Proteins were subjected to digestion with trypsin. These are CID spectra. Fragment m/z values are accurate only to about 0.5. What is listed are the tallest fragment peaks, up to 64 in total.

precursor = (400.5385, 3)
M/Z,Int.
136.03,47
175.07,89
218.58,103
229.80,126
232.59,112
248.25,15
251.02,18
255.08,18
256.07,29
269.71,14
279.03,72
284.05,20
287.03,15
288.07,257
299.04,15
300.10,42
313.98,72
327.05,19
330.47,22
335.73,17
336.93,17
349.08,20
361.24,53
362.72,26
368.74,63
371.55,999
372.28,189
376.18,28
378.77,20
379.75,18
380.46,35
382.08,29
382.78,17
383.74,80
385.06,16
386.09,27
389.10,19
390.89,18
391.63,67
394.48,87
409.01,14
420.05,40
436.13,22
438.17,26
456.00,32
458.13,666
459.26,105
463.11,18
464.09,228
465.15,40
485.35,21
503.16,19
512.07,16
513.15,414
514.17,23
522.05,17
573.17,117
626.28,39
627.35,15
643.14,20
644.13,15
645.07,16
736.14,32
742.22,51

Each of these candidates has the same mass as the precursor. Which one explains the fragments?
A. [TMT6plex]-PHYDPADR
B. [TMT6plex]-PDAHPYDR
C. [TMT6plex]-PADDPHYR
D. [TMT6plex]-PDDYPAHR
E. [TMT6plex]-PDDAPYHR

[TMT6plex]-PHYDPADR, choice A. Matched b and y ions stand at 18 for A, 5 for B, 4 for C, 6 for D and 6 for E.

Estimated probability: 0.99
Interpreted peaks: 175.07 [y1+ +R] | 361.24 [y3+ +AD] | 458.13 [y4+ +P] | 229.80 [y4++] | 573.17 [y5+ +D] | 736.14 [y6+ +Y] | 368.74 [y6++] | 464.09 [b2+ +[TMT6plex]-PH] | 232.59 [b2++] | 742.22 [b4+ +YD] | 371.55 [b4++] | 420.05 [b5++ +P] | 513.15 [b7++ +AD] | 436.13 [a2+] | 394.48 [prec-H2O+++] | 136.03 [immonium Y] | 459.26 [y4+ M+1] | 465.15 [b2+ M+1]